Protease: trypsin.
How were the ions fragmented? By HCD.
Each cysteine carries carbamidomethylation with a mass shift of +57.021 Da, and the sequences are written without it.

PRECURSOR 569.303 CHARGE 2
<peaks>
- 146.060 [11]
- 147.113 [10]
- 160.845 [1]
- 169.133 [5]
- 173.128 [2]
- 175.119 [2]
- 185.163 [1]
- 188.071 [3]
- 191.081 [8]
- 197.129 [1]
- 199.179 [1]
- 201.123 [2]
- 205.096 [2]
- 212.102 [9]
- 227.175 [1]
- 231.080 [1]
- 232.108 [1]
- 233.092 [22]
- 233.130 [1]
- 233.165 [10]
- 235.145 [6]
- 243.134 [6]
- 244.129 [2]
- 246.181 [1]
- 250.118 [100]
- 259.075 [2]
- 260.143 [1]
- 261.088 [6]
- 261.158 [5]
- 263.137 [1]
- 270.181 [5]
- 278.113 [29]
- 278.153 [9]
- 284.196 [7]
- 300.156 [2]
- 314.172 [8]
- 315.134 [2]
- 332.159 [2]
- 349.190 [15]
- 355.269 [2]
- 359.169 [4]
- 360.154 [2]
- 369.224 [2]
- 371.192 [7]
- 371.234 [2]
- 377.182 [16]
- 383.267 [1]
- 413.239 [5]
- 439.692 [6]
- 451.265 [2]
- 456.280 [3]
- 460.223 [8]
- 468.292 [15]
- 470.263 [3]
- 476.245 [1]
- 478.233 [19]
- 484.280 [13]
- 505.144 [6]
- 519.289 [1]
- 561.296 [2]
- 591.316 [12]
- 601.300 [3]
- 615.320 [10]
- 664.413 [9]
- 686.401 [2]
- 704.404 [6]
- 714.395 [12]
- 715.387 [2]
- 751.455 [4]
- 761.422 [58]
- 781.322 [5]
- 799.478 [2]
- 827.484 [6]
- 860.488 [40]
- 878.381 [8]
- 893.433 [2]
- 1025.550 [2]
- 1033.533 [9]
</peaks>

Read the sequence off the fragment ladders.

The neutral mass calculated from the precursor m/z 569.303 and charge 2+ is 1136.591 Da.

y-ion ladder, read starting at the C-terminus, from H2O plus a proton (19.018):
y1 147.113: +128.095 = K
y2 278.153: +131.040 = M
y3 349.190: +71.037 = A
y4 478.233: +129.043 = E
y5 591.316: +113.083 = L/I
y6 704.404: +113.088 = L/I
y7 761.422: +57.018 = G
y8 860.488: +99.066 = V
Step from the last y ion to MH+: 277.11 = perhaps N + Y (order unknown)

b ladder, starting at 1.007 for a proton, read from the N-terminus:
b2 278.113: +277.106 = perhaps N + Y (order unknown)
b3 377.182: +99.069 = V

Partial sequence: [gap 277.106]VGLLEAMK. L = Leu or Ile.

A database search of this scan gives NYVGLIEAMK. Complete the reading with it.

- NY: calculated 277.106, observed 277.106
Total: 1136.590 Da calculated, 1136.591 Da from the precursor.

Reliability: 99%
Fragment ions: 147.113 is y1, 199.179 is LI-CO internal, 227.175 is LI internal, 235.145 is YV-CO internal, 243.134 is IE internal, 250.118 is a2, 260.143 is y2-H2O, 261.088 is b2-NH3, 263.137 is YV internal, 270.181 is VGL internal, 278.113 is b2, 278.153 is y2, 284.196 is GLI internal, 314.172 is IEA internal, 349.190 is y3, 359.169 is b3-H2O, 360.154 is b3-NH3, 377.182 is b3, 383.267 is VGLI internal, 413.239 is GLIE internal, 460.223 is y4-H2O, 478.233 is y4, 591.316 is y5, 704.404 is y6, 761.422 is y7, 860.488 is y8